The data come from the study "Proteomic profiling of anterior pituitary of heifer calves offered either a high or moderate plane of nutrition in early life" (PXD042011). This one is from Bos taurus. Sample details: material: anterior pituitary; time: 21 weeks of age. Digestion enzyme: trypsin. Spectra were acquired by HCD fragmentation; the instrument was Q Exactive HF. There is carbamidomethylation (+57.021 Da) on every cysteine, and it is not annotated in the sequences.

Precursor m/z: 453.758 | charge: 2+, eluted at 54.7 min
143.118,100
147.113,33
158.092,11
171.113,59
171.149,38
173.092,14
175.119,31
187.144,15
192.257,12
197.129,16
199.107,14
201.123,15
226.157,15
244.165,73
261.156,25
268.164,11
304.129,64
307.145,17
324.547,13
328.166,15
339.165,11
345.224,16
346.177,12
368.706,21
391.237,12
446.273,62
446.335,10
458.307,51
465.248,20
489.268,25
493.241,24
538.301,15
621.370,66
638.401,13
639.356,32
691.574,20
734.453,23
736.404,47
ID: AVPTFFPK, secure, 99%
Molecular formula: C46H67N9O10
Monoisotopic mass: 905.5011 Da
Share of listed intensity explained: 44%
Backbone bonds with an ion: 6 of 7
Protein's organism: Bos taurus
Order not fixed by the main ion series: A1-V2
Fragment assignments: [(143.118, "a2"), (147.113, "y1"), (171.113, "b2"), (226.157, "y2-H2O"), (244.165, "y2"), (268.164, "b3"), (328.166, "int(PTF-H2O)"), (346.177, "int(PTF)"), (368.706, "y6²⁺"), (391.237, "y3"), (493.241, "int(PTFF)"), (538.301, "y4"), (639.356, "y5"), (736.404, "y6")]